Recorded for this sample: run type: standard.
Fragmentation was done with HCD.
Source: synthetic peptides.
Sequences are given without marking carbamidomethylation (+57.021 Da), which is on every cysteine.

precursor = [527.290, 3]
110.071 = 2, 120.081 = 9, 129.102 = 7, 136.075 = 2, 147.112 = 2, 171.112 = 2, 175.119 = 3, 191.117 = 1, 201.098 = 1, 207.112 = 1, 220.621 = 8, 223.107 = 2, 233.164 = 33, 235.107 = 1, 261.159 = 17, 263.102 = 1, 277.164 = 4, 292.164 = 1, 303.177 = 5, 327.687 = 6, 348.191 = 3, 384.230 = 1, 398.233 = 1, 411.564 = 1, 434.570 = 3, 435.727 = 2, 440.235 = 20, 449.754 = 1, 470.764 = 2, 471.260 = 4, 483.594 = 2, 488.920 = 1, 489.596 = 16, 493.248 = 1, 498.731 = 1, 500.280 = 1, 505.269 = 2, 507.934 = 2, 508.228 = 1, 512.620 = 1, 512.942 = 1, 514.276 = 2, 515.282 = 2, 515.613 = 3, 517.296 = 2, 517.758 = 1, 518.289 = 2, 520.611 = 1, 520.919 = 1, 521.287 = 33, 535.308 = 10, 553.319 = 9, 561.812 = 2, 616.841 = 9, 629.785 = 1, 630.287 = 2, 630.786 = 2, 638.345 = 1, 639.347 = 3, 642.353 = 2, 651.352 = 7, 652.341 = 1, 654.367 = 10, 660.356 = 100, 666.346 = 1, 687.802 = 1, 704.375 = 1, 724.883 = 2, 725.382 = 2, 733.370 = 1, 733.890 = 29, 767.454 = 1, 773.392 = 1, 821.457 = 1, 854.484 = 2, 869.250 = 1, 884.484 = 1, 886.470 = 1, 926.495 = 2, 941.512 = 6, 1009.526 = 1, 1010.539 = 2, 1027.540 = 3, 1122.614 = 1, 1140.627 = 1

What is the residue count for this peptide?
Number of residues: 13.

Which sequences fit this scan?
LFSYKSSLTIHQR
Confidence: 99%

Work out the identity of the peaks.
110.071 (imm. H), 120.081 (imm. F), 136.075 (imm. Y), 175.119 (y1), 207.112 (int(FS-CO)), 220.621 (y3++), 233.164 (a2), 235.107 (int(FS)), 261.159 (b2), 277.164 (y4++), 292.164 (int(YK)), 303.177 (y2), 327.687 (y5++), 348.191 (b3), 384.230 (y6++), 411.564 (y10+++), 440.235 (y3), 471.260 (y8++), 489.596 (y12+++), 493.248 (b4-H2O), 505.269 (b9-H2O++), 514.276 (b9++), 521.287 (precursor-H2O+++), 535.308 (y9++), 553.319 (y4), 561.812 (b10-H2O++), 616.841 (y10++), 639.347 (b5), 651.352 (y11-H2O++), 654.367 (y5), 660.356 (y11++), 724.883 (y12-H2O++), 725.382 (y12-NH3++), 733.890 (y12++), 767.454 (y6), 854.484 (y7), 926.495 (b8), 941.512 (y8), 1009.526 (b9-H2O), 1010.539 (b9-H2O M+1), 1027.540 (b9), 1122.614 (b10-H2O), 1140.627 (b10)